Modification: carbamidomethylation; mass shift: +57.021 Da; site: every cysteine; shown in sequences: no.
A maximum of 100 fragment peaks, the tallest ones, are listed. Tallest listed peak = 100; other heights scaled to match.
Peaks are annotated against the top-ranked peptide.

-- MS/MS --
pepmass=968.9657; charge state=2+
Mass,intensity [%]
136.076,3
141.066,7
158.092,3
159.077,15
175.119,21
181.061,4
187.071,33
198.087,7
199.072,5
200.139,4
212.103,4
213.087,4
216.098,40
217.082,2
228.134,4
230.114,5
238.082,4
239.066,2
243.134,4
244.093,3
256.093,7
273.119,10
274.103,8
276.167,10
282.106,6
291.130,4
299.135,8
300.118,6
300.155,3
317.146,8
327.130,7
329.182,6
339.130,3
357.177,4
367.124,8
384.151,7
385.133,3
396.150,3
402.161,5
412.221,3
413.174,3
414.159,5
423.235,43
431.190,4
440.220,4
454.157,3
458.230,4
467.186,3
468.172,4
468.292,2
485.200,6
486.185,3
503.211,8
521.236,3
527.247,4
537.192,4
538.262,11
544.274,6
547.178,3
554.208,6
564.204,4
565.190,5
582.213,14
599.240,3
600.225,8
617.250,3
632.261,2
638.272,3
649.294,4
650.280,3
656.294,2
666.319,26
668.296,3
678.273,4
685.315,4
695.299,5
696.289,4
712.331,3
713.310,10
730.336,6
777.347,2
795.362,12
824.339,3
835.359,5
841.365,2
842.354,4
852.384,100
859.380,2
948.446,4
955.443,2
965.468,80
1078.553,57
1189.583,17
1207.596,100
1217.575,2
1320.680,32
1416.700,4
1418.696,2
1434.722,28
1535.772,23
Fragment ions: 175.12 -> y1, 276.17 -> y2, 423.24 -> y3, 538.26 -> y4, 666.32 -> y5, 795.36 -> y6, 852.38 -> y7, 965.47 -> y8, 1078.55 -> y9, 1207.60 -> y10, 1320.68 -> y11, 1434.72 -> y12, 1535.77 -> y13, 187.07 -> b2, 274.10 -> b3, 402.16 -> b4, 503.21 -> b5, 617.25 -> b6, 730.34 -> b7, 859.38 -> b8, 158.09 -> y1-17, 521.24 -> y4-17, 649.29 -> y5-17, 777.35 -> y6-18, 835.36 -> y7-17, 948.45 -> y8-17, 1189.58 -> y10-18, 1416.70 -> y12-18, 256.09 -> b3-18, 384.15 -> b4-18, 385.13 -> b4-17, 485.20 -> b5-18, 486.19 -> b5-17, 599.24 -> b6-18, 600.23 -> b6-17, 712.33 -> b7-18, 713.31 -> b7-17, 841.37 -> b8-18, 842.35 -> b8-17, 955.44 -> b9-17, 159.08 -> a2, 198.09 -> int(SQ-18), 199.07 -> int(ES-18), 200.14 -> int(NI-28), 212.10 -> int(QT-18), 216.10 -> int(SQ), 217.08 -> int(ES), 228.13 -> int(NI), 230.11 -> int(QT), 243.13 -> int(IE), 244.09 -> int(QD), 299.14 -> int(SQT-18), 300.16 -> int(LGE), 317.15 -> int(SQT), 329.18 -> int(TNI), 357.18 -> int(NIE), 431.19 -> int(SQTN)
Leading candidate: GESQTNIEILGEQDFTR (very high)
Formula: C81H129N23O32 | Theoretical neutral mass: 1935.9174 Da | Matched intensity: 82% | Order taken from the database: G1-E2

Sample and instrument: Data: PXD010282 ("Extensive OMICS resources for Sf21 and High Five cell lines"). Organisms in this study: Spodoptera frugiperda and Trichoplusia ni. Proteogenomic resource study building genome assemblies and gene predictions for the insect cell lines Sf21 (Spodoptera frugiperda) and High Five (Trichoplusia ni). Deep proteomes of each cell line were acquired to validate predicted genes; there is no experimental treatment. Conditions of this sample: strain: Sf21; material: cells; extract: tryptic peptides, high pH reversed-phase prefractionated; method: MaxQuant Andromeda peak list, HCD FTMS. Digest: trypsin. These are deconvoluted peaks, so an ion of higher charge, the precursor included, can appear at its 1+ m/z.